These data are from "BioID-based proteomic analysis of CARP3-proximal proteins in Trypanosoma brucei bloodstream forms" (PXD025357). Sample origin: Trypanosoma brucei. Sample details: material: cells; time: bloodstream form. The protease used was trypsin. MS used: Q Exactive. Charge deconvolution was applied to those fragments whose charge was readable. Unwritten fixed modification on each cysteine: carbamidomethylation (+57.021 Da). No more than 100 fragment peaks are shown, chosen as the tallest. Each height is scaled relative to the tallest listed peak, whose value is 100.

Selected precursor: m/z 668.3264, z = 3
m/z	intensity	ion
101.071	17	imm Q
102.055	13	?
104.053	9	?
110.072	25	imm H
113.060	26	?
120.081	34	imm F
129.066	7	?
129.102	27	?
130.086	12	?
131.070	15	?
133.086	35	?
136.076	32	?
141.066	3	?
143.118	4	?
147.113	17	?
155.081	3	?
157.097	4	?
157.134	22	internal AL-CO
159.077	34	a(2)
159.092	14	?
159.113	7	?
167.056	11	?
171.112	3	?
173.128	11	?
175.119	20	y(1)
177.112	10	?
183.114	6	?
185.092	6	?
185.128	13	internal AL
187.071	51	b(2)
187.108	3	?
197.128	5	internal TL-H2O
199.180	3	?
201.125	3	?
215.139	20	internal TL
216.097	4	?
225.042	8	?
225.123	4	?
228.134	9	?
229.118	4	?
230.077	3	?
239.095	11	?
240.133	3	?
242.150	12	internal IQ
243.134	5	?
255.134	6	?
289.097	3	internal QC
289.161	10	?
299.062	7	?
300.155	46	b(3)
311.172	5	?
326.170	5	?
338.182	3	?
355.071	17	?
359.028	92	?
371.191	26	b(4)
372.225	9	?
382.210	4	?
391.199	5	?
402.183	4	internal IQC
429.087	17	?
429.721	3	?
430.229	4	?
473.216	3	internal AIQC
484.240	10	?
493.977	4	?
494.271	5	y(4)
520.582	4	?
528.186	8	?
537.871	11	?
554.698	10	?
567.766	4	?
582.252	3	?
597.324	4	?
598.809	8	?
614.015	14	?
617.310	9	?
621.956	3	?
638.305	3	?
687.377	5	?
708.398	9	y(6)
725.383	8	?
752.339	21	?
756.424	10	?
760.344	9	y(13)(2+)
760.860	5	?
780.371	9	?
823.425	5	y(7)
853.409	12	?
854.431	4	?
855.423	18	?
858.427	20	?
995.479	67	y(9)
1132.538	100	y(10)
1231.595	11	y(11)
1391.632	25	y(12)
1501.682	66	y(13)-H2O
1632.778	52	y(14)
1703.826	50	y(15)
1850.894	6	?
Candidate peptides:
  DALAIQCVHGDDTLATFR (prob. 99%)
Elemental formula: C85H135N25O29S
Calculated monoisotopic mass: 2001.9578 Da
Matched intensity: 50%
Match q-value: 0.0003